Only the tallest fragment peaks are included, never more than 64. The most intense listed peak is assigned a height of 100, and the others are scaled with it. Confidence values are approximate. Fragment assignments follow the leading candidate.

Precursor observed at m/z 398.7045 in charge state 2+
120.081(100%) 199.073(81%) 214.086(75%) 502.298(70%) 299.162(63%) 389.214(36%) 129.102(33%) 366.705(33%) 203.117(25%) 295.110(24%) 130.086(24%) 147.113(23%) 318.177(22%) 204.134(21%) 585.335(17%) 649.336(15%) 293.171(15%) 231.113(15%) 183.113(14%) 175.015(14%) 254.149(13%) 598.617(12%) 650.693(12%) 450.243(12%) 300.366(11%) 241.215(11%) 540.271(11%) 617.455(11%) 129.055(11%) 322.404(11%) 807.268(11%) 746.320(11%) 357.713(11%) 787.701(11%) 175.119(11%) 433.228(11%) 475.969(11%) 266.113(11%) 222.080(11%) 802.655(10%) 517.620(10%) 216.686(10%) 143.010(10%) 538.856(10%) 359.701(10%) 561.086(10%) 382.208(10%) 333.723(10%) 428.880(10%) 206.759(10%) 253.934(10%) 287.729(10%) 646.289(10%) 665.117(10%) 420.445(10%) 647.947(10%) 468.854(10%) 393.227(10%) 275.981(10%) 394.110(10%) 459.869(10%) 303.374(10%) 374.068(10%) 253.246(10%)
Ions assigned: imm(F) (120.081); y(1)-18 (129.102); y(1)-17 (130.086); y(1) (147.113); y(2) (204.134); b(2)-64 (231.113); b(2) (295.110); y(3) (318.177); prec-64^2 (366.705); y(4) (389.214); y(5) (502.298); y(6)-64 (585.335); y(6) (649.336)
Peptide call: FM[Oxidation]LANGK - secure
PTMs: oxidation on M2
Molecular formula: C35H57N9O10S
Monoisotopic mass: 795.3949 Da
Cleavages seen: 6 of 6
From protein: Guanosine nucleotide diphosphate dissociation inhibitor (CHLRE_09g388467v5, A8J146)
Species: Chlamydomonas reinhardtii
Measured neutral mass: 795.394 Da
Residues the ladder does not order: none

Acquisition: Source organism: Chlamydomonas reinhardtii. The sample: material: soluble secretome of mating gametes; extract: SDS-PAGE gel slice, tryptic digest. Digestion: trypsin. Recorded on Orbitrap Fusion.